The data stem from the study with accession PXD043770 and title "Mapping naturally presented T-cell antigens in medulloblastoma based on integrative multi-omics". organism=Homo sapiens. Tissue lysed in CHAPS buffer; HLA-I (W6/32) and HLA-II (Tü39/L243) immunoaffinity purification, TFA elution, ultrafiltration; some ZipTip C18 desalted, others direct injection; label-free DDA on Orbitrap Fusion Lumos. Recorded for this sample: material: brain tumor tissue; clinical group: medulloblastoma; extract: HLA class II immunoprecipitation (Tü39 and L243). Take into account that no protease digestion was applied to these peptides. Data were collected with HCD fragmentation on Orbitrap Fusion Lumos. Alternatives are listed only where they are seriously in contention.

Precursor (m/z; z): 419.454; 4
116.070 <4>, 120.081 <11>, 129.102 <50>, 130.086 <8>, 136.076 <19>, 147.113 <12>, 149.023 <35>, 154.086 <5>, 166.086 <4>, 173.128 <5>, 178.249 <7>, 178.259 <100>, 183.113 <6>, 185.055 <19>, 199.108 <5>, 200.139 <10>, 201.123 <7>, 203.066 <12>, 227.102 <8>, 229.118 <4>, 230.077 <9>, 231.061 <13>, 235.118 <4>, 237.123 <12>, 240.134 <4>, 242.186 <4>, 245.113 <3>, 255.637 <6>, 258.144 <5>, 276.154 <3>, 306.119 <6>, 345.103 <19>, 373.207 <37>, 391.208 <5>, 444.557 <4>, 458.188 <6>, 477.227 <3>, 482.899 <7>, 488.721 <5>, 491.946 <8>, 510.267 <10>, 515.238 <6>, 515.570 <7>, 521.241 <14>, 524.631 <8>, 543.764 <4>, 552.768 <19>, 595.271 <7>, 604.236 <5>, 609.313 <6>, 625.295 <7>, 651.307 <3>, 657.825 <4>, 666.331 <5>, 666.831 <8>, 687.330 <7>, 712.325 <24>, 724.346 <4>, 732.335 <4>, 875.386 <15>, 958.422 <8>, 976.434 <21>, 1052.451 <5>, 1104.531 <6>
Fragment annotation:
147.113 y1
276.154 y2
373.207 y3
510.267 y4
255.637 y4++
625.295 y5
712.325 y6
875.386 y7
976.434 y8
488.721 y8++
1104.531 y9
552.768 y9++
609.313 y10++
666.331 y11++
444.557 y11+++
482.899 y12+++
521.241 y13+++
229.118 b2
458.188 b4
129.102 y1-H2O
130.086 y1-NH3
258.144 y2-H2O
958.422 y8-H2O
543.764 y9-H2O++
657.825 y11-NH3++
201.123 a2
345.103 int(DDN)
136.076 imm Y
666.831 y11++ isotope
Peptide matches: {"LDDNIKTYSDHPEK": "99%"}
Molecular formula: C72H111N19O27
Theoretical neutral mass: 1673.7897 Da
Cleavages seen: 13 of 13
Protein: Ceruloplasmin (CP, P00450)
Observed mass: 1673.787 Da